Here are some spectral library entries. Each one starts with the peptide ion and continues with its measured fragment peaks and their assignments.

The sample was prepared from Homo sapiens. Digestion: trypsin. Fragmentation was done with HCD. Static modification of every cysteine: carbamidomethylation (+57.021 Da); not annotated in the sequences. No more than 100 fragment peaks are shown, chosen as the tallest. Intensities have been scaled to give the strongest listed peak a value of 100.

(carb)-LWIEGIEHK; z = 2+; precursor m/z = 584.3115
110.071|29% <H immonium>
120.081|3%
129.102|29% <a1>
130.065|4%
130.086|3% <y1-NH3>
132.081|3%
141.102|16%
143.118|2%
147.113|5% <y1>
156.077|6%
157.097|5% <b1>
159.092|100% <W immonium>
166.806|1%
170.060|2%
187.087|8%
215.140|2% <int(IE-CO)>
216.106|1%
221.103|2%
227.259|1%
234.144|1%
239.114|2% <int(EH-CO)>
243.134|3% <int(IE)>
248.152|1%
249.099|5% <int(EH-H2O)>
255.149|4%
266.161|16% <y2-H2O>
267.109|10% <int(EH)>
272.176|18% <int(WI-CO)>
284.172|25% <y2>
296.173|1%
298.155|4%
300.171|15% <int(WI)>
343.177|11% <b2>
367.230|1%
395.204|5% <y3-H2O>
407.584|1%
409.219|2%
413.214|5% <y3>
437.216|2% <int(GIEH)>
455.223|1%
486.233|2% <int(WIEG)>
503.829|1%
520.253|1%
526.298|1% <y4>
538.260|2%
548.246|1%
565.307|2% <y5-H2O>
566.258|5%
592.338|1%
643.118|1%
651.347|2%
679.343|2%
694.353|7% <y6-H2O>
712.363|17% <y6>
804.411|2%
807.441|1% <y7-H2O>
825.446|16% <y7>
1011.527|3% <y8>
1056.979|1%
Confidence: 0.99